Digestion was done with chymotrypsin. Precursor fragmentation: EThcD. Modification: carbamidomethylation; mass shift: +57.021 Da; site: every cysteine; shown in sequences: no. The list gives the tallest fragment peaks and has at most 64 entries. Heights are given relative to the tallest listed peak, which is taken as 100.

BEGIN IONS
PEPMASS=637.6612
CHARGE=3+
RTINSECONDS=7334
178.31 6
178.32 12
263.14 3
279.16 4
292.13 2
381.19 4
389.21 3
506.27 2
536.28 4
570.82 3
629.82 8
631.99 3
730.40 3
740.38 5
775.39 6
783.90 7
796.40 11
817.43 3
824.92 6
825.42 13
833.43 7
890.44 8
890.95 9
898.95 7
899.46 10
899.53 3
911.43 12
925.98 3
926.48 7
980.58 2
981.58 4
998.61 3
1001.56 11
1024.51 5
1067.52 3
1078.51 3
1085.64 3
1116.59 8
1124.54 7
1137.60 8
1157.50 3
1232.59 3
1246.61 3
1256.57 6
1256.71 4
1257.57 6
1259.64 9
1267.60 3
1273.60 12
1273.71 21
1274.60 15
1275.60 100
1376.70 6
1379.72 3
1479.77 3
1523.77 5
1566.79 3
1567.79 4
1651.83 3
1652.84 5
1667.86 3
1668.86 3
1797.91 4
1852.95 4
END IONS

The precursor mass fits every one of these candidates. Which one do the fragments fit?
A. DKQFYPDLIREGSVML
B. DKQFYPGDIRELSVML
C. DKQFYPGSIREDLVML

DKQFYPDLIREGSVML, listed as A. Matched b, y, c and z ions: 23 for A, 18 for B and 16 for C.

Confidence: near certain
Ion assignments:
y14-H2O++ 825.42
c7 911.43
c6 796.40
z9 1001.56
c15++ M+1 899.46
b15++ M+1 890.95
b10-NH3 1259.64
c9 1137.60
z10 1116.59
b15++ 890.44
c14++ 833.43
c15++ 898.95
c13++ 783.90
z7 775.39
b14++ 824.92
z12 1376.70
c8 1024.51
c12++ 740.38
z14+H 1652.84
z13 1523.77
b6-H2O++ 381.19
c4 536.28
c13 M+1 1567.79
c3 389.21
y14 M+1 1668.86
c13 1566.79
z14 1651.83
y2 263.14
precursor-NH3+++ 631.99
c12 1479.77
y14 1667.86
y5 506.27